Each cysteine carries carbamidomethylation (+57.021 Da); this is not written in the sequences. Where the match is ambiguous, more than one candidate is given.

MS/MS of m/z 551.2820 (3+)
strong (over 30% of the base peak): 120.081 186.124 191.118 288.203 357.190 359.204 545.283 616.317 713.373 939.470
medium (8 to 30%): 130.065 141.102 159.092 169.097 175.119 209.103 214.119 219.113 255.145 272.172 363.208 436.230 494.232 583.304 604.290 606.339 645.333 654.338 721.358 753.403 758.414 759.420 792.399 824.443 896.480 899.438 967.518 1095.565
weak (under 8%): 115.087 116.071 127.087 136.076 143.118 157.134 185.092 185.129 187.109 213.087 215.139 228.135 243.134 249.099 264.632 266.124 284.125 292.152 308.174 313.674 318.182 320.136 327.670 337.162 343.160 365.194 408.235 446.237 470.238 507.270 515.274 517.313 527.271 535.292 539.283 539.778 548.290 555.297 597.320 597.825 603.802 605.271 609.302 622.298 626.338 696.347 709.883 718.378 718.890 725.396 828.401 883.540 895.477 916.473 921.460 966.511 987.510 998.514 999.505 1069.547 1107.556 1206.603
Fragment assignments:
* 120.081 = imm. F
* 141.102 = internal PA-28
* 159.092 = imm. W
* 169.097 = internal PA
* 175.119 = y1
* 185.092 = internal SP
* 191.118 = a2
* 209.103 = internal HA
* 213.087 = internal DP
* 219.113 = b2
* 228.135 = internal VQ
* 255.145 = y2-17
* 264.632 = y4-17(2+)
* 266.124 = internal QH
* 272.172 = y2
* 284.125 = internal ADP
* 292.152 = b5(2+)
* 308.174 = internal HAV
* 318.182 = b3
* 327.670 = b6(2+)
* 337.162 = internal QHA
* 357.190 = y6(2+)
* 359.204 = y3
* 365.194 = internal VQH
* 436.230 = internal AVQH
* 446.237 = b4
* 470.238 = b9(2+)
* 527.271 = y4-18
* 545.283 = y4
* 583.304 = b5
* 603.802 = y11(2+)
* 616.317 = y5
* 626.338 = a6
* 654.338 = b6
* 696.347 = y6-17
* 713.373 = y6
* 753.403 = b7
* 824.443 = b8
* 828.401 = y7
* 899.438 = y8
* 921.460 = b9-18
* 939.470 = b9
* 998.514 = y9
* 1069.547 = y10
* 1107.556 = b11
* 1206.603 = y11
Putative peptide: FAVQHAVADPAWSPR
Confidence in the match: 99%
Mods: none; Chemical formula: C76H110N22O20; Calculated mass: 1650.8267 Da; Mass error: -1.5 ppm; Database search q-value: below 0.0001; Measured neutral mass: 1650.824 Da

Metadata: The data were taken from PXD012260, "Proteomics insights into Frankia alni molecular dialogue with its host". Sample origin: Frankia alni ACN14a. Sample conditions: strain: ACN14a. Proteins were proteolysed with trypsin. The instrument used was Q Exactive.